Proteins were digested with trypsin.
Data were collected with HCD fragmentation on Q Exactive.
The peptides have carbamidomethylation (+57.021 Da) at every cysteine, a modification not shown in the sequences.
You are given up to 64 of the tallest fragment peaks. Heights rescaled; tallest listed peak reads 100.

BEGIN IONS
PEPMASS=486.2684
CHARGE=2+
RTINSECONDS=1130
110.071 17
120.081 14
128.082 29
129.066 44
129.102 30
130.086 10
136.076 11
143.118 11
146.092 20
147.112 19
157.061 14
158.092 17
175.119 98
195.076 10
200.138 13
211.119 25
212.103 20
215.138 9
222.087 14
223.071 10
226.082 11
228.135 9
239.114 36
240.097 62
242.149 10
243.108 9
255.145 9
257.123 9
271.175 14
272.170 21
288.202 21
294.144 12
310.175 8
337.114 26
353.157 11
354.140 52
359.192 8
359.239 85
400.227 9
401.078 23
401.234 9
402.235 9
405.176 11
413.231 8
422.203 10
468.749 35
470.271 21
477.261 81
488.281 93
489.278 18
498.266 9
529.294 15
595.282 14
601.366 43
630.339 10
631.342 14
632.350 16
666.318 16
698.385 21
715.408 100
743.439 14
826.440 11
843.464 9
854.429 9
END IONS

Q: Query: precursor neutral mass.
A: The neutral mass is 970.522 Da, from (m/z − 1.00728) × 2.

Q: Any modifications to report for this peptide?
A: None to report.

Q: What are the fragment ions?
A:
ion	m/z
y1	175.119
y2	288.202
y3	359.239
y4	488.281
y5	601.366
y6	715.408
y7	843.464
b2	257.123
y1-NH3	158.092
y2-NH3	271.175
y4-H2O	470.271
y6-NH3	698.385
y7-NH3	826.440
y7-H2O^2+	413.231
b2-H2O	239.114
b2-NH3	240.097
b3-H2O	353.157
b3-NH3	354.140
b5-H2O	595.282
b6-H2O	666.318
p-H2O^2+	477.261
int(NL-CO)	200.138
int(NL)	228.135
int(QN)	243.108

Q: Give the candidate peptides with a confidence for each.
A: QQNLEALR
Conf.: 99%

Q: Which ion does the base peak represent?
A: m/z 715.408 corresponds to y6, i.e. the last 6 residues (NLEALR), charge 1+.

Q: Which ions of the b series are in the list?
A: b2.

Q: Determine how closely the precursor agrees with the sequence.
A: The calculated m/z is 486.2671, so the error is +2.7 ppm.